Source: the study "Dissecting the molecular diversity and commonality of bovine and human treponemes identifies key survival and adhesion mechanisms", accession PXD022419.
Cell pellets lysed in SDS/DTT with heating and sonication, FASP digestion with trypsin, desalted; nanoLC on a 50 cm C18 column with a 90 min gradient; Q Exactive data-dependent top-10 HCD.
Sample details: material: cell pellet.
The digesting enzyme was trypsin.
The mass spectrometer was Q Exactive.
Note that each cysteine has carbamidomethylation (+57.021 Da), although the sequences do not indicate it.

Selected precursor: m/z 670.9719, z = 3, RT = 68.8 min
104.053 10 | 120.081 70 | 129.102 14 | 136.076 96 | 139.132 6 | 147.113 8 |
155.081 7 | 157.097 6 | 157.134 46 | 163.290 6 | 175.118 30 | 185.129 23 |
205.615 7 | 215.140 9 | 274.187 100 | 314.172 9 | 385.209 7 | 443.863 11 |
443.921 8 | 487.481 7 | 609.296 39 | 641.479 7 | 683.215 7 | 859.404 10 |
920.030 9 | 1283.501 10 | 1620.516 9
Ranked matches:
1. ALEAFLTMCDSYGYDVR - very likely, 90%
Mods: only the fixed ones; Calculated monoisotopic mass: 2009.8863 Da; Precursor error: +3.8 ppm; Bond coverage: 7 of 16; Protein: Formate acetyltransferase (pflB, A0AAE6IX37)
Annotation:
104.053 10 [imm M] | 120.081 70 [imm F] | 129.102 14 [?] | 136.076 96 [imm Y] | 139.132 6 [?] | 147.113 8 [?] |
155.081 7 [?] | 157.097 6 [?] | 157.134 46 [a2] | 163.290 6 [?] | 175.118 30 [y1] | 185.129 23 [b2] |
205.615 7 [?] | 215.140 9 [int(LT)] | 274.187 100 [y2] | 314.172 9 [b3] | 385.209 7 [b4] | 443.863 11 [?] |
443.921 8 [?] | 487.481 7 [?] | 609.296 39 [y5] | 641.479 7 [?] | 683.215 7 [?] | 859.404 10 [y7] |
920.030 9 [?] | 1283.501 10 [?] | 1620.516 9 [?]